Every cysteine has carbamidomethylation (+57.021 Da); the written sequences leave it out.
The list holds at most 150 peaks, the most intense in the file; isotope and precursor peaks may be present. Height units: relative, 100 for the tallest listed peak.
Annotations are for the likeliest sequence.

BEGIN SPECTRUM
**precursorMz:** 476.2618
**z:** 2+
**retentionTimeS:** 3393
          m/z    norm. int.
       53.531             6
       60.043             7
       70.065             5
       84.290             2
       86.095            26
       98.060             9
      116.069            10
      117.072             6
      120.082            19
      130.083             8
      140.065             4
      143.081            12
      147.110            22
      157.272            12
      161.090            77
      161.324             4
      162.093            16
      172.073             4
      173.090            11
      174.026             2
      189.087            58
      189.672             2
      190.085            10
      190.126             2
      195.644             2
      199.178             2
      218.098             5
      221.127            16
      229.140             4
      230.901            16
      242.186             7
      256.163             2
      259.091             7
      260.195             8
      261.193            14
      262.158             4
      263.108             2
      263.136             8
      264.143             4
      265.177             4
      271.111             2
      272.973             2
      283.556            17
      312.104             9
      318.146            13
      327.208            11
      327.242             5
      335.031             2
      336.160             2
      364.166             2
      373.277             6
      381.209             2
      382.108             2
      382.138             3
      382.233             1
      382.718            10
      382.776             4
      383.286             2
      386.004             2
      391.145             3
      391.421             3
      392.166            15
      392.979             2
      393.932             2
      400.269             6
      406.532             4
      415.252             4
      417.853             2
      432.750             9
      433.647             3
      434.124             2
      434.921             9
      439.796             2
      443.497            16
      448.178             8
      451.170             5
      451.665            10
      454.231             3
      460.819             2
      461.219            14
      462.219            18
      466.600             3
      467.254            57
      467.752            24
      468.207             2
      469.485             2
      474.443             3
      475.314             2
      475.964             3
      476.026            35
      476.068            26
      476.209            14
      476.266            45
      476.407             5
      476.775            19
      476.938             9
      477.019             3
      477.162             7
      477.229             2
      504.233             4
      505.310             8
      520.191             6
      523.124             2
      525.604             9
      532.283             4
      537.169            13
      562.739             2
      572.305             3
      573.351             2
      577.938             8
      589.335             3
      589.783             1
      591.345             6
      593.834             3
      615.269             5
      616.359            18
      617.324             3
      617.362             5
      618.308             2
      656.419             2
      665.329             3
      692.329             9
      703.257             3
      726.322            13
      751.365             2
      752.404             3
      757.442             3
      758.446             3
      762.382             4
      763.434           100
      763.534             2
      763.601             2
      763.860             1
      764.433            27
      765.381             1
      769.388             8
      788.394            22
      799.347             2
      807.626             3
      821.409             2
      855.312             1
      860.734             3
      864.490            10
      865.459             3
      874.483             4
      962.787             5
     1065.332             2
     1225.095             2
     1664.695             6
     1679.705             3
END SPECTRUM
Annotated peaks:
- y2, 260.195
- y3, 373.277
- y5, 616.359
- y6, 763.434
- y7, 864.490
- y7²⁺, 432.750
- b2, 189.087
- b3, 336.160
- b6, 692.329
- y2-H2O, 242.186
- b3-H2O, 318.146
- b7-NH3, 788.394
- a2, 161.090
- p-H2O²⁺, 467.254
- immonium S, 60.043
- immonium L/I, 86.095
- immonium F, 120.082
- a2+i, 162.093
- p-H2O²⁺+i, 467.752
- y5+i, 617.362
Top hit: STFDQLLK
How sure: 95%
Modifications: none | Molecular formula: C43H70N10O14 | Theoretical neutral mass: 950.5073 Da | Precursor error: +1.8 ppm | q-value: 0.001 | Precursor neutral mass: 950.509 Da

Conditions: The sample originates from Morus alba. The sample: material: suspension culture cells; extract: total protein, phenol extraction, tryptic digest. Digestion of the proteins employed trypsin. Instrument: 6550 iFunnel Q-TOF LC/MS; fragmentation: CID.